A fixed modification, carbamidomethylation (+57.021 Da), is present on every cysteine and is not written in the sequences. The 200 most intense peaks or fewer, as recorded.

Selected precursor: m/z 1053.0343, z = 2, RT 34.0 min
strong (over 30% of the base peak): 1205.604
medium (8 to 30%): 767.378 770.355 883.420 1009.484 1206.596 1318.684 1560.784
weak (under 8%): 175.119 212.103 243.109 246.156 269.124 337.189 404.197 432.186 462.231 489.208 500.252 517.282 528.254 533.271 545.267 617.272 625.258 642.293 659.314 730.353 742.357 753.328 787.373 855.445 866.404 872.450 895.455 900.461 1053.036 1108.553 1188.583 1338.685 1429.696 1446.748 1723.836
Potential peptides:
1) IGPNYNQLPVNQPHASEAR (confidence 0.99)
PTMs: none
Calculated mass: 2104.0450 Da
Precursor mass error: +4.3 ppm
Matched intensity: 87%
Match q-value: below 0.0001
Precursor neutral mass: 2104.054 Da
Order not fixed by the main ion series: I1-N4, N11-Q12, P13-H14, S16-E17
Annotated peaks: 175.12 y1, 212.10 PN internal, 243.11 NQ internal, 246.16 y2, 269.12 GPN internal, 432.19 GPNY internal, 462.23 y4, 489.21 PNYN internal, 528.25 b5-NH3, 533.27 y5, 545.27 b5, 617.27 PNYNQ internal, 642.29 b6-NH3, 659.31 b6, 730.35 PNYNQL internal, 767.38 y7, 770.36 b7-NH3, 787.37 b7, 883.42 b8-NH3, 900.46 b8, 1009.48 y9, 1053.04 precursor^2, 1108.55 y10, 1188.58 y11-NH3, 1205.60 y11, 1318.68 y12, 1338.69 b12, 1446.75 y13, 1560.78 y14, 1723.84 y15

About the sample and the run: The material is from Microbacterium sp. The sample: strain: HG3. Proteins were digested with trypsin. Acquisition was done on Q Exactive HF.